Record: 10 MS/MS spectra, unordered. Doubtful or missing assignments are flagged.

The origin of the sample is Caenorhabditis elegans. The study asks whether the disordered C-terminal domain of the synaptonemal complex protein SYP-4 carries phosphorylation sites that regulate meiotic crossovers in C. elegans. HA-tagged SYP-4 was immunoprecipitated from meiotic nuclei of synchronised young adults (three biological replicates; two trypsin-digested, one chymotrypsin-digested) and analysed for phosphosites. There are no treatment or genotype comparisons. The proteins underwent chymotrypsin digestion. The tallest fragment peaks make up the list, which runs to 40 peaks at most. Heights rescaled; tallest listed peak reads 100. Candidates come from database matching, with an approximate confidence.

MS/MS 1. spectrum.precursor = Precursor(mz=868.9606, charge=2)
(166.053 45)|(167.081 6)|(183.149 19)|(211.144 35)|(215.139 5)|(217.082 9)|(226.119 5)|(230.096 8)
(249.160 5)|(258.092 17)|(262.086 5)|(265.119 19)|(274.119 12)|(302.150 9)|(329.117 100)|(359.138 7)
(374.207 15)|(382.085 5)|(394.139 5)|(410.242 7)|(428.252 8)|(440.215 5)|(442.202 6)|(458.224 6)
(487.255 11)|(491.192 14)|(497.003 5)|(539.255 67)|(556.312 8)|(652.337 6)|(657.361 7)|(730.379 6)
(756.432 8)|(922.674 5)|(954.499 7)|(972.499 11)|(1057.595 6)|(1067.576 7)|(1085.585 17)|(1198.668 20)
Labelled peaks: y1 +M[Oxidation] 166.05, y2 +Y 329.12, y3 +I 442.20, y4 +P 539.26, y5 +L 652.34, b4 428.25, b5 +Q 556.31, b6 +T 657.36, b7 +V 756.43, b9 +SE 972.50, b10 +L 1085.59, b11 +L 1198.67, y2-CH4SO 265.12, b4-H2O 410.24, b9-H2O 954.50, b10-H2O 1067.58, a10 1057.60, int(LP-CO) 183.15, int(LP) 211.14, int(SE) 217.08, int(PIY) 374.21, int(EQTV) 458.22, int(KEQT) 487.26
Leading candidate: IGKEQTVSELLPIYM[Oxidation]
Confidence: 99%
Share of listed intensity explained: 78% | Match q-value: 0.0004 | Protein: Probable serine/threonine-protein phosphatase PP2A regulatory subunit (paa-1, Q09543) | Organism: Caenorhabditis elegans | Cleavage: one end was not made by the enzyme | Order not shown by the fragments: I1-E4, S8-E9

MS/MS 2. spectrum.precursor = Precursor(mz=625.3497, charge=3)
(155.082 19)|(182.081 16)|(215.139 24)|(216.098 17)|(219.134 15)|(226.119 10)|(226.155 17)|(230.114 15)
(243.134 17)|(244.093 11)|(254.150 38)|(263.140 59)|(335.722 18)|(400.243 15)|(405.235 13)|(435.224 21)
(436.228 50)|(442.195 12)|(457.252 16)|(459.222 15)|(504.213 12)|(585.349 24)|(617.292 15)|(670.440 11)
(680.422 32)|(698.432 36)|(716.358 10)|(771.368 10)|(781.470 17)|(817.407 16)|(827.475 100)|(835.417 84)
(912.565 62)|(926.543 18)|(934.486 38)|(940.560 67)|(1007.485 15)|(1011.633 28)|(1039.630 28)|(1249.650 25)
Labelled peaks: y2 +TV 219.13, y9 835.42, y10 +V 934.49, b4 457.25, b5 +K 585.35, b6 +I 698.43, b7 +E 827.48, b8 +I 940.56, b9 +V 1039.63, y9-H2O 817.41, b6-H2O 680.42, b7-H2O^2 405.24, a6 670.44, a8 912.57, a9 1011.63, int(IE-CO) 215.14, int(GGT) 216.10, int(IE) 243.13
Leading candidate: KRGDKIEIVGGTKDGTTV
Confidence: 90%
Share of listed intensity explained: 59% | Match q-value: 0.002 | Cleavage: one end was not made by the enzyme | Order not shown by the fragments: K1-D4, G10-T16, T17-V18

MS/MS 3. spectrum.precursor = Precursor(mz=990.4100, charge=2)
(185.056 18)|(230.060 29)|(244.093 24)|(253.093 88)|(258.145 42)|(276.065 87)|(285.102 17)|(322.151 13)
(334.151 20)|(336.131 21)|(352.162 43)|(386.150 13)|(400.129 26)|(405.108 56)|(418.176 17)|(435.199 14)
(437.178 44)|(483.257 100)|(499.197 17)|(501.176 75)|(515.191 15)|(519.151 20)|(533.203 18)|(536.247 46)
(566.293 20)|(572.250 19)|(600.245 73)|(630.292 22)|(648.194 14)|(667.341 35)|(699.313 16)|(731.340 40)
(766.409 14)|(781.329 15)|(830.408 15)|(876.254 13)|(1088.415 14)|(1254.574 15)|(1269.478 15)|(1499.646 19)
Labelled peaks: y4 483.26, y5 +M[Oxidation] 630.29, y6 +T 731.34, y7 +V 830.41, b3 +SGI 258.15, b4 +C[Carbamidomethyl] 418.18, b5 +D 533.20, y5-CH4SO 566.29, y6-CH4SO 667.34, y7-CH4SO 766.41, y11-CH4SO 1254.57, b5-H2O 515.19, int(HDV) 352.16, int(TM[Oxidation]H) 386.15, int(M[Oxidation]HD) 400.13, int(C[Carbamidomethyl]DE) 405.11, int(M[Oxidation]HDV) 499.20, int(TM[Oxidation]HD) 501.18, int(C[Carbamidomethyl]DEN) 519.15
Leading candidate: SGIC[Carbamidomethyl]DENENMVTM[Oxidation]HDVL
Confidence: 90%
Share of listed intensity explained: 49% | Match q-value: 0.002 | Protein: Putative H/ACA ribonucleoprotein complex subunit 4 (dkc-1, O17919) | Organism: Caenorhabditis elegans | Cleavage: one end was not made by the enzyme | Order not shown by the fragments: S1-I3, E6-M10, H14-L17

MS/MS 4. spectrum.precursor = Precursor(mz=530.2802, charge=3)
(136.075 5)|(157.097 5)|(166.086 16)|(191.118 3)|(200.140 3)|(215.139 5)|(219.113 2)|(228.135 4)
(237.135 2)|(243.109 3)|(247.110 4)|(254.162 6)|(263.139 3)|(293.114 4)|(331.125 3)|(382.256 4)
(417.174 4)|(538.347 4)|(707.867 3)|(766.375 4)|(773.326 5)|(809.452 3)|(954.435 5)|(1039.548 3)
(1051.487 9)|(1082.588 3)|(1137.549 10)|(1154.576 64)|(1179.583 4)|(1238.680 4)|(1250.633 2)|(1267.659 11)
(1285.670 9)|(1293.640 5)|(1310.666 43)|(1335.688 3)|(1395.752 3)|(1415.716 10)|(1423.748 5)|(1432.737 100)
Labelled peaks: y1 +F 166.09, y6 766.38, y8 +GM 954.44, y9 +P 1051.49, y10 +K 1179.58, y11 +R 1335.69, y12 +P 1432.74, b2 +GV 157.10, b5 +PRK 538.35, b12 1310.67, b13 +L 1423.75, y12-NH3 1415.72, y12-H2O^2 707.87, b12-NH3 1293.64, a13 1395.75, int(PR) 254.16, int(PRK) 382.26
Leading candidate: GVPRKPGMTRDDLF
Confidence: 99%
Share of listed intensity explained: 59% | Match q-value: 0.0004 | Protein: Malate dehydrogenase, mitochondrial (mdh-2, O02640) | Organism: Caenorhabditis elegans | Cleavage: one end was not made by the enzyme | Order not shown by the fragments: G1-V2, G7-M8, T9-D12

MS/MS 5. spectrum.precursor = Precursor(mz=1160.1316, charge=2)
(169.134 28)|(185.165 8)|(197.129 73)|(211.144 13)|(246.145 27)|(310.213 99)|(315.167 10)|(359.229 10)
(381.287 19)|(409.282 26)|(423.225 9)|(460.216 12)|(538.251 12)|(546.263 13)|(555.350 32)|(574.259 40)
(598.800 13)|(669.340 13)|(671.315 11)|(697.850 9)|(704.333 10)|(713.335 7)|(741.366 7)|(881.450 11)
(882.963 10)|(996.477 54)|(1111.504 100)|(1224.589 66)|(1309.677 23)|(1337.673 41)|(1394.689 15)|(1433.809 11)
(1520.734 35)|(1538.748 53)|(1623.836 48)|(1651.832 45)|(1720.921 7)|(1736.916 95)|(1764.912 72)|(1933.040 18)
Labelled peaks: y2 +VQ 246.15, y3 +L 359.23, y5 +PV 555.35, b4 460.22, b5 +N 574.26, b6 +P 671.32, b8 +PI 881.45, b9 +D 996.48, b10 +D 1111.50, b11 +L 1224.59, b12 +I 1337.67, b12^2 669.34, b13 +G 1394.69, b13^2 697.85, b14^2 +S 741.37, b15 +G 1538.75, b16 +I 1651.83, b17 +L 1764.91, b17^2 882.96, b15-H2O 1520.73, a5 546.26, a12 1309.68, a16 1623.84, a17 1736.92, int(PV-CO) 169.13, int(PV) 197.13, int(PI) 211.14, int(LPV) 310.21, int(IGSG) 315.17, int(PVLV) 409.28, int(PPID) 423.23, int(PPIDD) 538.25
Leading candidate: STDRNPPIDDLIGSGILPVLVQ
Confidence: 99%
Share of listed intensity explained: 92% | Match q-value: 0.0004 | Cleavage: one end was not made by the enzyme | Order not shown by the fragments: S1-R4, P7-I8, P18-V19, V21-Q22

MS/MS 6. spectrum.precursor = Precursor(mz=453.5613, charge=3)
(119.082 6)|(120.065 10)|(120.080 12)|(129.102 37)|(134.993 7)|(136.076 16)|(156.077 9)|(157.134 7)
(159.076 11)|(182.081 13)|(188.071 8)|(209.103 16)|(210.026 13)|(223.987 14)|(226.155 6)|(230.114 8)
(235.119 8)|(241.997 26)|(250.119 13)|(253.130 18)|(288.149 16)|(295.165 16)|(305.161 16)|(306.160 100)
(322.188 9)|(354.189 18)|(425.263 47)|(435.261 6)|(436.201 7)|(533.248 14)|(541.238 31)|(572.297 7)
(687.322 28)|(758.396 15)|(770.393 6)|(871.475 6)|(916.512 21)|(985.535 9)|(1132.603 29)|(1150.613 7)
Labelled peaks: y1 +H 156.08, y2 +P 253.13, b2 +TQ 230.11, y2-H2O 235.12, imm. Y 136.08
Leading candidate: TQNYLDGSVKPH
Confidence: 55%

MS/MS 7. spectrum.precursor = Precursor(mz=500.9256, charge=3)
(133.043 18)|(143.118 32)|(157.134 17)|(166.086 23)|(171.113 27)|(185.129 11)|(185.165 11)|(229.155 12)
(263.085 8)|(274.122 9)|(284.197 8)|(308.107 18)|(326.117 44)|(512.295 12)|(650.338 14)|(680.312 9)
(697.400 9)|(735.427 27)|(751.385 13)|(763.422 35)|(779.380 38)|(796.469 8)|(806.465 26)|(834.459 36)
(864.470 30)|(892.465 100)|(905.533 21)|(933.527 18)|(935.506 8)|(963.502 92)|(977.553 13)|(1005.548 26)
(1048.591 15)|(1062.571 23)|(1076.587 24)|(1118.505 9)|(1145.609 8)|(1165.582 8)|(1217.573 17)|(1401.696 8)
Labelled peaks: y1 +F 166.09, y2 +C[Carbamidomethyl] 326.12, y8 1118.51, y9 +V 1217.57, y11 +AI 1401.70, b2 +VA 171.11, b3 +I 284.20, b7 796.47, b8 +H 933.53, b9 +E 1062.57, y2-H2O 308.11, a2 143.12, a8 905.53, imm. C(cam) 133.04
Leading candidate: VAIVERQHEIC[Carbamidomethyl]F
Confidence: 99%
Share of listed intensity explained: 31% | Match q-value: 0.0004 | Protein: Vitellogenin-6 (vit-6, P18948) | Organism: Caenorhabditis elegans | Cleavage: one end was not made by the enzyme | Order not shown by the fragments: E5-Q7

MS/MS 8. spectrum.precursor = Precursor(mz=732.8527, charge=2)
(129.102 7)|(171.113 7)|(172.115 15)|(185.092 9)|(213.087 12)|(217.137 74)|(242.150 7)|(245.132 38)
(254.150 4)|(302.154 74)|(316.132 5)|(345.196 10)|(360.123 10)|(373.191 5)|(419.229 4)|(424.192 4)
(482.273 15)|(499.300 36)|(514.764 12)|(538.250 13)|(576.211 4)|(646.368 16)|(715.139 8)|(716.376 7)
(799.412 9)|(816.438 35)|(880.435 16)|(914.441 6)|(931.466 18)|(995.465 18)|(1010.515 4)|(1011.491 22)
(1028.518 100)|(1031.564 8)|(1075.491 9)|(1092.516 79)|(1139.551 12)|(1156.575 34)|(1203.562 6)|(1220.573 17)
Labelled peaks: y4 499.30, y5 +F 646.37, y7 +M[Oxidation]S 880.44, y8 +D 995.47, y9 +P 1092.52, y11 +GA 1220.57, b2 +ML 245.13, b3 +G 302.15, b4 +A 373.19, y4-NH3 482.27, y6-NH3 716.38, y7-CH4SO 816.44, y8-CH4SO 931.47, y9-CH4SO 1028.52, y9-NH3 1075.49, y9-NH3^2 538.25, y11-CH4SO 1156.58, a2 217.14, a4 345.20, int(LG) 171.11, int(PD-CO) 185.09, int(PD) 213.09, int(LGA) 242.15, int(PDM[Oxidation]) 360.12
Leading candidate: MLGAPDM[Oxidation]SFPRLN
Confidence: 99%
Share of listed intensity explained: 83% | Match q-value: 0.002 | Cleavage: one end was not made by the enzyme | Order not shown by the fragments: M1-L2, M7-S8, P10-N13

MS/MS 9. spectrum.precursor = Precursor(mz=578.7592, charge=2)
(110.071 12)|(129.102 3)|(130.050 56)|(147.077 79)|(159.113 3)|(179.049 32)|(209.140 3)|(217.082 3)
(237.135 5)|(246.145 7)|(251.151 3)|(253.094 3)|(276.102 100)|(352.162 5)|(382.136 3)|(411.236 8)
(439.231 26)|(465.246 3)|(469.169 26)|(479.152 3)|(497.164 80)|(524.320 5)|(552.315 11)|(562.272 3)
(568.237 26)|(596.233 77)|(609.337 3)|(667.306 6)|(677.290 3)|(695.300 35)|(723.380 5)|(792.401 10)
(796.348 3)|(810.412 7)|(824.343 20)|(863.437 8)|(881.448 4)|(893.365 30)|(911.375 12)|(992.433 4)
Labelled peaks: y1 +Q 147.08, y2 +V 246.15, b4 497.16, b5 +V 596.23, b6 +V 695.30, b7 +E 824.34, b8 +S 911.38, y1-NH3 130.05, b4-H2O 479.15, b6-H2O 677.29, b8-H2O 893.37, b9-H2O 992.43, a2 217.08, a4 469.17, a5 568.24, a6 667.31, a7 796.35, int(HV-CO) 209.14, int(HV) 237.14, int(DH) 253.09, int(DHV) 352.16, int(EDH) 382.14, int(HVVE) 465.25, imm. H 110.07
Leading candidate: DEDHVVESVQ
Confidence: 98%
Share of listed intensity explained: 69% | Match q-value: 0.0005 | Protein: 2-oxoisovalerate dehydrogenase subunit beta, mitochondrial (bckd-1b, Q93619) | Organism: Caenorhabditis elegans | Cleavage: one end was not made by the enzyme | Order not shown by the fragments: D1-H4

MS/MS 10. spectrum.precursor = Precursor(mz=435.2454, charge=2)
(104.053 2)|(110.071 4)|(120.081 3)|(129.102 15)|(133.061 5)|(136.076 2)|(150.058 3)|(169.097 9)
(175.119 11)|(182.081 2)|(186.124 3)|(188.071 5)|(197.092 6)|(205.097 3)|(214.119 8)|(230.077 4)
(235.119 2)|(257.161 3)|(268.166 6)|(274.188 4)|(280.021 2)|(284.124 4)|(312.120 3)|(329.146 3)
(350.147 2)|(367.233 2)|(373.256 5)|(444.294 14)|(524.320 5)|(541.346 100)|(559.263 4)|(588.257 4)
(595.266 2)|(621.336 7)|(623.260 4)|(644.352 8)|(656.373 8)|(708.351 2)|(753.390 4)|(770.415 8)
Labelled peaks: y1 +R 175.12, y2 +V 274.19, y3 +V 373.26, y4 +A 444.29, y5 +P 541.35, y6 +D 656.37, y7 +N 770.42, b2 +VN 214.12, b3 +D 329.15, y2-NH3 257.16, y5-NH3 524.32, y7-NH3 753.39, b2-NH3 197.09, b3-NH3 312.12, a2 186.12, int(PA) 169.10, int(ND) 230.08, int(PAV) 268.17, int(DPA) 284.12, int(PAVV) 367.23
Leading candidate: VNDPAVVR
Confidence: 99%
Share of listed intensity explained: 71% | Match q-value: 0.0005 | Protein: Acetyl-CoA hydrolase (acer-1, Q18599) | Organism: Caenorhabditis elegans | Cleavage: one end was not made by the enzyme | Order not shown by the fragments: none